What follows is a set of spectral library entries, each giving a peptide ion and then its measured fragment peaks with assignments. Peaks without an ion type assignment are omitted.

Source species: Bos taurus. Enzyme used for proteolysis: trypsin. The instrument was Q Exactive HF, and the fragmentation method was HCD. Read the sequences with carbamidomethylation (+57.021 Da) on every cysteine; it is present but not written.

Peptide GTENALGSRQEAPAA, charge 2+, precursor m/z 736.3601
141.103 13 internal AP-CO
169.097 34 internal AP
258.145 100 y3
329.182 9 y4
473.198 9 b5
569.259 7 b6-NH3
742.383 9 y7
829.410 7 y8
886.439 49 b9
999.524 25 y10
1070.558 12 y11
1143.543 23 b11
1214.578 77 b12
Confidence: 99%

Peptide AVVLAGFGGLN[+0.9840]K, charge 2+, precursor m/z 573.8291
143.118 56 a2
147.113 45 y1
171.112 80 b2
270.180 56 b3
489.264 12 y5
636.334 12 y6
693.358 59 y7
764.391 100 y8
877.477 69 y9
976.540 39 y10
Confidence: 95%